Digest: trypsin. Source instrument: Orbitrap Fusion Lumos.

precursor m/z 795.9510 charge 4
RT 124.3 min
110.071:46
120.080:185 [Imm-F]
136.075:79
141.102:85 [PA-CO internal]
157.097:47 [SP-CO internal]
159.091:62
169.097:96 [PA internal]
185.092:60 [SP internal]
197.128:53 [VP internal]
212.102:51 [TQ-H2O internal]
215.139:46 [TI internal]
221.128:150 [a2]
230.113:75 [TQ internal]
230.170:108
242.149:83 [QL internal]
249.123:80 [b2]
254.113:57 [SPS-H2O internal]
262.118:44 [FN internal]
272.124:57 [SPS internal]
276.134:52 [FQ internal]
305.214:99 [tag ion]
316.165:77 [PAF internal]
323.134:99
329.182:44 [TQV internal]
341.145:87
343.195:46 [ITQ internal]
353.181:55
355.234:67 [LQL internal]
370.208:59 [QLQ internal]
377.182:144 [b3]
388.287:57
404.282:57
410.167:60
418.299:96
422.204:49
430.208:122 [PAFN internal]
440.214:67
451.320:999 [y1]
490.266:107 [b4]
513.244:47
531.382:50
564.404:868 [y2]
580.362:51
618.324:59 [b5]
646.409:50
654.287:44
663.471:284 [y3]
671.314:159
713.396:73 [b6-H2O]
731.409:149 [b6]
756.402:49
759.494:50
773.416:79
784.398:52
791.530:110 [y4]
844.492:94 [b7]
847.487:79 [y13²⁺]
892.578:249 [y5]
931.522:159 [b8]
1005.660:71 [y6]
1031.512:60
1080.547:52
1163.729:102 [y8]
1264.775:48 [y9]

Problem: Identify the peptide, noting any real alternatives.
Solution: TFQLQLLSPSSSVVPAFNTGTITQVIK(+304.21)
Estimated probability: 99%

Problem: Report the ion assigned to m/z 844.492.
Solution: The signal at m/z 844.492 is annotated b7: the first 7 residues (TFQLQLL), charge 1+.

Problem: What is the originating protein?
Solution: AP-1 complex subunit gamma-1 (Ap1g1, P22892), residues 757 to 783.

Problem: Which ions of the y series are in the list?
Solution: y1, y2, y3, y4, y5, y6, y8, y9 and y13.

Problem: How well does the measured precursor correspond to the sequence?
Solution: The theoretical m/z is 795.9514, which gives an error of -0.6 ppm.